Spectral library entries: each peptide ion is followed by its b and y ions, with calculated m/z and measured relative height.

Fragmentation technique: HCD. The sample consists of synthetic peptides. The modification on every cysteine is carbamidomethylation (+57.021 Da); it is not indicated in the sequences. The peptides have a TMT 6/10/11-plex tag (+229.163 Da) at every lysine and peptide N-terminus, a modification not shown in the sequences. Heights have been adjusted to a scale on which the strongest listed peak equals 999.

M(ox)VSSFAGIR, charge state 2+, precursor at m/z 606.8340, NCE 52
175.119	999	y1+
288.203	60	y2+
345.224	70	y3+
377.206	70	b1+
416.262	70	y4+
476.274	20	b2+
563.330	150	y5+
650.362	120	y6+
737.394	60	y7+
797.406	10	b5+
836.462	40	y8+

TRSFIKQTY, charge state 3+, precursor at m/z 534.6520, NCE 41
182.081	976	y1+
244.163	500	b2++
283.129	409	y2+
287.679	250	b3++
331.218	182	b1+
361.213	227	b4++
417.755	182	b5++
487.319	182	b2+
558.319	363	y7++
596.384	545	b6++
721.419	363	b4+
768.445	840	y4+
834.503	999	b5+
881.529	227	y5+
1028.598	114	y6+
1115.630	227	y7+

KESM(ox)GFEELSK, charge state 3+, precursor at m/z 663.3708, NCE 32
232.158	10	y2++
288.700	20	y3++
294.218	70	b1++
358.739	330	b2++
376.276	320	y1+
402.255	200	b3++
463.308	999	y2+
475.773	160	b4++
504.283	150	b5++
576.392	619	y3+
577.818	330	b6++
587.428	50	b1+
705.434	519	y4+
706.860	669	b8++
716.471	50	b2+
763.402	310	b9++
803.503	40	b3+
806.918	110	b10++
834.477	410	y5+
981.545	90	y6+
1007.560	20	b5+
1038.567	180	y7+
1154.628	20	b6+
1272.634	30	y9+
1283.671	20	b7+
1401.677	20	y10+
1612.829	20	b10+